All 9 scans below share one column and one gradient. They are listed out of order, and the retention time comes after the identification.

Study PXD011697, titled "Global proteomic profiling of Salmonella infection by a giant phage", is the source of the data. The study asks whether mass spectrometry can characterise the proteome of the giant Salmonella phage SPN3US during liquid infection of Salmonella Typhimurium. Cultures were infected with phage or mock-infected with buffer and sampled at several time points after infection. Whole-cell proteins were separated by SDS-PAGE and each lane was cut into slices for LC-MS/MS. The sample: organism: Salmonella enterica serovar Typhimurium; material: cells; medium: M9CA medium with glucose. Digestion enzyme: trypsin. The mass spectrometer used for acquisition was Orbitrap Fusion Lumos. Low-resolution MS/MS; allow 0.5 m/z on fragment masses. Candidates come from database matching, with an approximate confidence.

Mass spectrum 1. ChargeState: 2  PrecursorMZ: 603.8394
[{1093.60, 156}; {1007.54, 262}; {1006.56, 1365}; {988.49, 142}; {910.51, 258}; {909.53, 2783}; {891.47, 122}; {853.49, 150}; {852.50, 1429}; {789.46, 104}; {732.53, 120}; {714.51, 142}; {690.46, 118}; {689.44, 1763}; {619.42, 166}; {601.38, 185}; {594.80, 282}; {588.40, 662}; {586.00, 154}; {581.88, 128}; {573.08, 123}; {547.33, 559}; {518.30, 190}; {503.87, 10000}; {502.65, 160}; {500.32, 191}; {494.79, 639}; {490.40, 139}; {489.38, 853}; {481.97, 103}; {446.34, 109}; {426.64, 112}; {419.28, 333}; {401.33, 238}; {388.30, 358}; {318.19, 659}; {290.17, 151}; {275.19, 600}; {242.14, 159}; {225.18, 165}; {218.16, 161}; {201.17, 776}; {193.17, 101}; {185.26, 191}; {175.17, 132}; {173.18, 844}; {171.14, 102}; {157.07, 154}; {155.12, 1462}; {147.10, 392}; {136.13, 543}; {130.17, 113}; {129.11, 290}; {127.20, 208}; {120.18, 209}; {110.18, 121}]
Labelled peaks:
m/z 129.11: y1-H2O
m/z 136.13: imm Y
m/z 147.10: y1
m/z 173.18: a2
m/z 275.19: y3
m/z 388.30: y4
m/z 489.38: y5
m/z 490.40: y5 13C
m/z 494.79: y10-H2O++
m/z 503.87: y10++
m/z 547.33: y11++
m/z 588.40: y6
m/z 594.80: precursor-H2O++
m/z 689.44: y7
m/z 690.46: y7 13C
m/z 852.50: y8
m/z 853.49: y8 13C
m/z 909.53: y9
m/z 910.51: y9 13C
m/z 1006.56: y10
m/z 1007.54: y10 13C
Assignment: LSPGYTVTIGAK (very high)
tR = 55.3 min

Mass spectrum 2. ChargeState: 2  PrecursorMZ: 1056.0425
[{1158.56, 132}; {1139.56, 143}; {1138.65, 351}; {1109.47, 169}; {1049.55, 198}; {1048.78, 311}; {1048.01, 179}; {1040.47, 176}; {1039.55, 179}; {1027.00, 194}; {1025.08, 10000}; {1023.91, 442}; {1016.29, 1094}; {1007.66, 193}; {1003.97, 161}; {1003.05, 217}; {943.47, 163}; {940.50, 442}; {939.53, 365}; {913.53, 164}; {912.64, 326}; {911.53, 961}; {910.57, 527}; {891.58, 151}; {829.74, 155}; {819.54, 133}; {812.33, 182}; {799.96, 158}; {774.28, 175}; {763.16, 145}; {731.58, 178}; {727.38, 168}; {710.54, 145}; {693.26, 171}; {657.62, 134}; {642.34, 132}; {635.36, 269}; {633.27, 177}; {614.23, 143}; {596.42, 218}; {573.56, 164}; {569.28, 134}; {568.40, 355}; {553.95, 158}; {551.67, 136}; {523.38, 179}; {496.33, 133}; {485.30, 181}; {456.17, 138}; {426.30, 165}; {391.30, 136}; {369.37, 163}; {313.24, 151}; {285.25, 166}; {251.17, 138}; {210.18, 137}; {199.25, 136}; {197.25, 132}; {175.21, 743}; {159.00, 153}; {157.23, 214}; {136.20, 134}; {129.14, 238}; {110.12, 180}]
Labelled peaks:
m/z 129.14: a1
m/z 157.23: y1-H2O
m/z 175.21: y1
m/z 568.40: a6
m/z 596.42: b6
m/z 635.36: y5
m/z 910.57: y7
m/z 911.53: a9
m/z 939.53: b9
m/z 940.50: y16-H2O++
Assignment: RGVLAVMPDM(ox)DKFPYTVR (high)
tR = 70.0 min

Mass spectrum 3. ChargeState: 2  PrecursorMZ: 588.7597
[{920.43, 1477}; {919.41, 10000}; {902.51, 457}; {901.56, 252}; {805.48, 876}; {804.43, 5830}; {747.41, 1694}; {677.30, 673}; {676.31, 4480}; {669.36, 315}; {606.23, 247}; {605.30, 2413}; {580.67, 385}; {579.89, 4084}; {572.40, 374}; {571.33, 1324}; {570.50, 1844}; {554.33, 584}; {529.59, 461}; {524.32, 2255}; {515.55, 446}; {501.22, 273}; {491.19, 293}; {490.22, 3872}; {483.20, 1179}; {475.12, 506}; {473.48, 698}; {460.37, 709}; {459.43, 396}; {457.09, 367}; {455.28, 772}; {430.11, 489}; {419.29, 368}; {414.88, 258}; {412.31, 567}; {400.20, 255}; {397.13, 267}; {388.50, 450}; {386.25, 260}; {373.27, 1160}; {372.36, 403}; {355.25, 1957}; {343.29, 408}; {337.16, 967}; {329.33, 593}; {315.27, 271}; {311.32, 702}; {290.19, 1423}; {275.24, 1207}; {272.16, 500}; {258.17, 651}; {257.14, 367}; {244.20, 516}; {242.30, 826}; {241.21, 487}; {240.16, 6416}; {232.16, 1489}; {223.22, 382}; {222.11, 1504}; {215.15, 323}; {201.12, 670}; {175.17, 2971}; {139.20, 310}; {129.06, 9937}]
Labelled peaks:
m/z 175.17: y1
m/z 240.16: b2-H2O
m/z 258.17: b2
m/z 272.16: y2-H2O
m/z 290.19: y2
m/z 355.25: b3-H2O
m/z 373.27: b3
m/z 412.31: b4-H2O
m/z 419.29: y3
m/z 460.37: y9++
m/z 483.20: b5-H2O
m/z 490.22: y4
m/z 491.19: y4 13C
m/z 501.22: b5
m/z 524.32: y10++
m/z 554.33: b6-H2O
m/z 579.89: precursor-H2O++
m/z 605.30: y5
m/z 606.23: y5 13C
m/z 669.36: b7-H2O
m/z 676.31: y6
m/z 677.30: y6 13C
m/z 747.41: y7
m/z 804.43: y8
m/z 805.48: y8 13C
m/z 919.41: y9
m/z 920.43: y9 13C
Assignment: EKDGAADAEDR (very high)
tR = 26.5 min

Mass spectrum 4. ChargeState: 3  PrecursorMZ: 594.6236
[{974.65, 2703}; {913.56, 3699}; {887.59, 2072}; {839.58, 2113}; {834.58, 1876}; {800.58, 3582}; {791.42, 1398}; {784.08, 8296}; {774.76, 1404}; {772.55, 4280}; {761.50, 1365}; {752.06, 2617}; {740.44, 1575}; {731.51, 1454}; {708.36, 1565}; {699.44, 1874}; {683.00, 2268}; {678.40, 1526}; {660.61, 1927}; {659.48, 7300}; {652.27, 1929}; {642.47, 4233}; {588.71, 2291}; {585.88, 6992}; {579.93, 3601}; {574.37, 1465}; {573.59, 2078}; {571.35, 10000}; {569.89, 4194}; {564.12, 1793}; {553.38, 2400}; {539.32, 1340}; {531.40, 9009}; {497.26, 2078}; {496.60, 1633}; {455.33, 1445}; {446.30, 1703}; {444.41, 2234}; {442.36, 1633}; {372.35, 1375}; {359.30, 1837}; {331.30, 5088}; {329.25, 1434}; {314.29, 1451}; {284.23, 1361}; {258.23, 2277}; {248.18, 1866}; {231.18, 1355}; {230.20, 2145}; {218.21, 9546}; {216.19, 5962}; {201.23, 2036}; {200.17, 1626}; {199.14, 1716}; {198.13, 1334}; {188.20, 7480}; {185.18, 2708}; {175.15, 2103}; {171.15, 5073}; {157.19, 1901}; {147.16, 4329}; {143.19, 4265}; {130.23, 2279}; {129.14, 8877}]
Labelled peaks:
m/z 129.14: y1-H2O
m/z 147.16: y1
m/z 188.20: a2
m/z 198.13: b2-H2O
m/z 199.14: b2-NH3
m/z 201.23: y2-NH3
m/z 216.19: b2
m/z 218.21: y2
m/z 314.29: y3-NH3
m/z 331.30: y3
m/z 444.41: y4
m/z 531.40: y5
m/z 588.71: precursor-H2O+++
m/z 642.47: y6-NH3
m/z 659.48: y6
m/z 660.61: y6 13C
m/z 683.00: y12++
m/z 740.44: y13++
m/z 772.55: y7
m/z 784.08: y14++
m/z 834.58: y15++
m/z 887.59: y8
m/z 974.65: y9
Assignment: NTSDKDM(ox)SDLQSLIAK (very high)
tR = 52.8 min

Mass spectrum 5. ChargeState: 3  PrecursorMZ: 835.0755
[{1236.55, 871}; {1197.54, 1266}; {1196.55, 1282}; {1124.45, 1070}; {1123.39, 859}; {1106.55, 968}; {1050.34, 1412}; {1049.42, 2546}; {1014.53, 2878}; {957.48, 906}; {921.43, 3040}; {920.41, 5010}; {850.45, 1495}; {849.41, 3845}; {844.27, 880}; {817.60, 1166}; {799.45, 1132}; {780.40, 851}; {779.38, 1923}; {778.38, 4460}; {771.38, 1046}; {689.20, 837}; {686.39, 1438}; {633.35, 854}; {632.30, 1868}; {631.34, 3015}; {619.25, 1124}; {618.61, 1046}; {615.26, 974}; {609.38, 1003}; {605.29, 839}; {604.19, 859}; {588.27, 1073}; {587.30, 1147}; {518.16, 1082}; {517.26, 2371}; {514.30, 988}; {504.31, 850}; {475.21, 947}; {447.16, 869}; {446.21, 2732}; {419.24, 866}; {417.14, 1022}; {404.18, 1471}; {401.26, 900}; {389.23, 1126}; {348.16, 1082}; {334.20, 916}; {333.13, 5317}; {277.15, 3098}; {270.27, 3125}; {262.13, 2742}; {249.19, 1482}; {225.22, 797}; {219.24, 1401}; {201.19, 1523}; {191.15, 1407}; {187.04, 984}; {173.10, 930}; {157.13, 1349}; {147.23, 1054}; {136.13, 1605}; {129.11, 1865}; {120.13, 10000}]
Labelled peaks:
m/z 120.13: imm F
m/z 129.11: a2 or y1-H2O
m/z 157.13: b2
m/z 262.13: y2
m/z 270.27: b3
m/z 333.13: y3
m/z 389.23: a4
m/z 417.14: b4
m/z 446.21: y4
m/z 447.16: y4 13C
m/z 517.26: y5
m/z 518.16: y5 13C
m/z 619.25: b12++
m/z 631.34: y6
m/z 778.38: y7
m/z 779.38: y7 13C
m/z 849.41: y8
m/z 920.41: y9
m/z 921.43: y9 13C
m/z 1049.42: y10 or b10-NH3
m/z 1123.39: b11
m/z 1196.55: y11
m/z 1236.55: b12
Assignment: GVLFNSGEFDGLAFEAAFNAIADK (very high)
tR = 123.4 min

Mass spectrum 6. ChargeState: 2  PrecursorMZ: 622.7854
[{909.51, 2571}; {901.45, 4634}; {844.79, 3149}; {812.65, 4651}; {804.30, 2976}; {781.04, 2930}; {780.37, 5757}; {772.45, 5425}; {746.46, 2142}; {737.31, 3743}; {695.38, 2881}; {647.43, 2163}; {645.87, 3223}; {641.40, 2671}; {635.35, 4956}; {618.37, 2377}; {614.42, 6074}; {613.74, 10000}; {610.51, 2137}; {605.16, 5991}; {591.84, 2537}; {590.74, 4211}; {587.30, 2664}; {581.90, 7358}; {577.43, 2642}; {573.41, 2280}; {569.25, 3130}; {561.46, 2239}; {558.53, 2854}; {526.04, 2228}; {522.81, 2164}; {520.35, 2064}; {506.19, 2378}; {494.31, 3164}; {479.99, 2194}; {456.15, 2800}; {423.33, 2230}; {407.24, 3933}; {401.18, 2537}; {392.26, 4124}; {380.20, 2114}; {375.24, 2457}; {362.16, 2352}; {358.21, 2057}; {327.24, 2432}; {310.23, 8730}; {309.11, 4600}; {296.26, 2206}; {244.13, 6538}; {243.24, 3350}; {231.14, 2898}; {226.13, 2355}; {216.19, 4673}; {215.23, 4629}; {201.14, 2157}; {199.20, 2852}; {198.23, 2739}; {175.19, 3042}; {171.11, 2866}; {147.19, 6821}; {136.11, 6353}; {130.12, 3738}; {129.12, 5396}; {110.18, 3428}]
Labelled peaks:
m/z 129.12: y1-H2O
m/z 136.11: imm Y
m/z 147.19: y1
m/z 198.23: b2-H2O
m/z 199.20: b2-NH3
m/z 216.19: b2
m/z 310.23: y2
m/z 327.24: b3-NH3
m/z 423.33: y3
m/z 456.15: b4-NH3
m/z 494.31: y4
m/z 587.30: b5-NH3
m/z 613.74: precursor-H2O++
m/z 641.40: y5
m/z 772.45: y6
m/z 804.30: b7-H2O
m/z 901.45: y7
Assignment: QSQEMM(ox)ALYK (high)
tR = 45.7 min

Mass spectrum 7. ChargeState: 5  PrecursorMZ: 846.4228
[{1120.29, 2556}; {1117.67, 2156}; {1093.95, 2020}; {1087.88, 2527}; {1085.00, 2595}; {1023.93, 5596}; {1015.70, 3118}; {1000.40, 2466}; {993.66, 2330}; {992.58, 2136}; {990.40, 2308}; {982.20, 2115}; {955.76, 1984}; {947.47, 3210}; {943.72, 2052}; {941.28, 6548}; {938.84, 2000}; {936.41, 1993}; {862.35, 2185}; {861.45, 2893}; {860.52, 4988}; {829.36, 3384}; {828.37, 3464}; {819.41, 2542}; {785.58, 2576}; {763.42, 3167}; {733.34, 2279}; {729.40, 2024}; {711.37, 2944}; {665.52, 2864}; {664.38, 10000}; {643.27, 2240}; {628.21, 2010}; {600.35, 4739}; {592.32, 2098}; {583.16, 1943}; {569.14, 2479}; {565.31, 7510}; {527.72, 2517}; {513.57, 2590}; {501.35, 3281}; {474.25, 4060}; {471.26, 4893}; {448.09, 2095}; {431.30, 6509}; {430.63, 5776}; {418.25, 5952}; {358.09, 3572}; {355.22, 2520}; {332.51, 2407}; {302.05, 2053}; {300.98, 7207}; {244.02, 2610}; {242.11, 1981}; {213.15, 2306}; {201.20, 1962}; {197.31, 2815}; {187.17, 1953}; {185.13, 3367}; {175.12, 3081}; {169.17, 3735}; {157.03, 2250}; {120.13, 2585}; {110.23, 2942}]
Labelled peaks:
m/z 120.13: imm F
m/z 157.03: y1-H2O
m/z 175.12: y1
m/z 418.25: y4
m/z 448.09: b3
m/z 471.26: b8++
m/z 474.25: y9++
m/z 527.72: b9++
m/z 565.31: y5
m/z 592.32: b10++
m/z 664.38: y6
m/z 665.52: y6 13C
m/z 763.42: y7
m/z 860.52: y8
m/z 861.45: y8 13C
m/z 941.28: b8
m/z 947.47: y9
m/z 982.20: y28+++
m/z 992.58: y18++
m/z 1023.93: b28+++
m/z 1085.00: y20++
m/z 1120.29: y21++
Assignment: YHM(ox)GFSSDIETEGGLVHLALAFNPSHLEIVSPVVM(ox)GSVR (very high)
tR = 138.0 min

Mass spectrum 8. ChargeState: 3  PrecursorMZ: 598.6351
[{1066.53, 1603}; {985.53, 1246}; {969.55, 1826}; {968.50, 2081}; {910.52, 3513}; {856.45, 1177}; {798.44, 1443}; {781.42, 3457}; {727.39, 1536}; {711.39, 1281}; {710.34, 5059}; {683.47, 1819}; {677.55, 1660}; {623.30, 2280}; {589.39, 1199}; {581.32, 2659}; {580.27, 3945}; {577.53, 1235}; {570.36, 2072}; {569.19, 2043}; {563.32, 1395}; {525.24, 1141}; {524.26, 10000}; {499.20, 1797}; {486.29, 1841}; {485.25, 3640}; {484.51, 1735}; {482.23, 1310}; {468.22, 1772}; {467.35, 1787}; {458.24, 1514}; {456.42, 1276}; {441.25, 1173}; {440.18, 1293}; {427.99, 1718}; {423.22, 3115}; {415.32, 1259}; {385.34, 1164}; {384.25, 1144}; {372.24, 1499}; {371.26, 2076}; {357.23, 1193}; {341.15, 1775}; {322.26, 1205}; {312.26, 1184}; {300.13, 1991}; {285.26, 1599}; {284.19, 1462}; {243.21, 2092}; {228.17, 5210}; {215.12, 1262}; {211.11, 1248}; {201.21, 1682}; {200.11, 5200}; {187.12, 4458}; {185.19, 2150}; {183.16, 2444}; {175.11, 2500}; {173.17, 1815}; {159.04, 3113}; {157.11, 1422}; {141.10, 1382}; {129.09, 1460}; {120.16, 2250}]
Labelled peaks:
m/z 120.16: imm F
m/z 157.11: y1-H2O
m/z 159.04: a2
m/z 175.11: y1
m/z 187.12: b2
m/z 312.26: y5++
m/z 322.26: y2
m/z 384.25: b8-H2O++
m/z 423.22: y3
m/z 458.24: a5
m/z 524.26: y4
m/z 525.24: y4 13C
m/z 623.30: y5
m/z 677.55: b14-H2O++
m/z 710.34: y6
m/z 781.42: y7
m/z 910.52: y8
m/z 1066.53: y10
Assignment: GEEGILEGVEASVTTFR (very high)
tR = 102.6 min

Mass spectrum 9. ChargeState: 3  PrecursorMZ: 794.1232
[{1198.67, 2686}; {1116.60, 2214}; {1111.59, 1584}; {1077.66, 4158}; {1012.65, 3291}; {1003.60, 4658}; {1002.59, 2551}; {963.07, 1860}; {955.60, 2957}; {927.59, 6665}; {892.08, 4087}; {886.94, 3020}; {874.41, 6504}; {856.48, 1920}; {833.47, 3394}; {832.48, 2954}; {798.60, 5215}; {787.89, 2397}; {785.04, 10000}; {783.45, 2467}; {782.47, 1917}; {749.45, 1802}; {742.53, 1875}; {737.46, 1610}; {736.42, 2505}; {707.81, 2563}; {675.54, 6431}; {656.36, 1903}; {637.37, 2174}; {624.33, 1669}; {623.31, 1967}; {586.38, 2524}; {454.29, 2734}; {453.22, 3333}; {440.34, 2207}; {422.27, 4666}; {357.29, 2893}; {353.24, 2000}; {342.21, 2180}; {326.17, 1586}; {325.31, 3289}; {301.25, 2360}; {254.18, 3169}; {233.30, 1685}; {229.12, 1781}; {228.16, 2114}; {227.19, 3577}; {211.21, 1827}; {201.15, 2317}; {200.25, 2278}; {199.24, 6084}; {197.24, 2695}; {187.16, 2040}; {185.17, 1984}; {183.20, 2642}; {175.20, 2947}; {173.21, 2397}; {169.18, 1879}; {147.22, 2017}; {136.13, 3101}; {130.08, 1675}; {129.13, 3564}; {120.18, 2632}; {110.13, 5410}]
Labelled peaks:
m/z 175.20: y1
m/z 199.24: a2
m/z 227.19: b2
m/z 342.21: b3
m/z 357.29: y3-NH3
m/z 656.36: y12++
m/z 736.42: b22+++
m/z 742.53: y14++
m/z 798.60: y7
m/z 856.48: y16++
m/z 892.08: y17++
m/z 927.59: y18++
m/z 963.07: y19++
m/z 1077.66: y21++
m/z 1111.59: y10
m/z 1198.67: y11
Assignment: LLDNAAADLTAISGQKPLITKAR (very high)
tR = 74.1 min